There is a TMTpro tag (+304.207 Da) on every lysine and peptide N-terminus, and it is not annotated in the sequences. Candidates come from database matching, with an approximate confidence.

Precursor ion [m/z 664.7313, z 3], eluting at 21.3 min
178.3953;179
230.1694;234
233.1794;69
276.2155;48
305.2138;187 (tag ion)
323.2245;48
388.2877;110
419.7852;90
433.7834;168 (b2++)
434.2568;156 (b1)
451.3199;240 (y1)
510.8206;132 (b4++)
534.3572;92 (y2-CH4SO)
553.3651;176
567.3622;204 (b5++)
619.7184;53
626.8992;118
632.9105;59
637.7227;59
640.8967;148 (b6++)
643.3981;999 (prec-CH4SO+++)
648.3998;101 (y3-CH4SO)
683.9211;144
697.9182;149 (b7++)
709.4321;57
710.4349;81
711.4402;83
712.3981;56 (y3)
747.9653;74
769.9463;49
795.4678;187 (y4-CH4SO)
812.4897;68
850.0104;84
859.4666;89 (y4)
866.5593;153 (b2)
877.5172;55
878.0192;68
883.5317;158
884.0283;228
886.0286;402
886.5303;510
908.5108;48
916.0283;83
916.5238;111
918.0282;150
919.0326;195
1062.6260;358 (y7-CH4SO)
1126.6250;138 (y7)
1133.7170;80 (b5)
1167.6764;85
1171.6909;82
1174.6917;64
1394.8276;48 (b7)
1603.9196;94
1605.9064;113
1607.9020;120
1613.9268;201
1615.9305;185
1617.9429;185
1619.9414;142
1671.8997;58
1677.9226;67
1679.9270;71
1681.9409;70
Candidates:
- EKPGIFNM(ox)K: 0.99
Modifications: oxidation on M8
Formula: C72[13C]21H153N15[15N]6O23S
Explained intensity: 40%
Bonds covered: 7 of 8
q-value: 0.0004
Protein: Acyl-CoA-binding protein (ACB1, P31787)
Neutral mass: 1991.172 Da

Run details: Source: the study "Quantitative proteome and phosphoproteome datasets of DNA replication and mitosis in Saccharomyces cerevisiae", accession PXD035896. Derived from Saccharomyces cerevisiae. Experimental condition: strain: W303; material: cells; genotype: wild type; medium: YEPD (yeast extract, peptone, glucose); method: TMT isobaric labelling. The digest was prepared with trypsin. Fragmentation was done with HCD.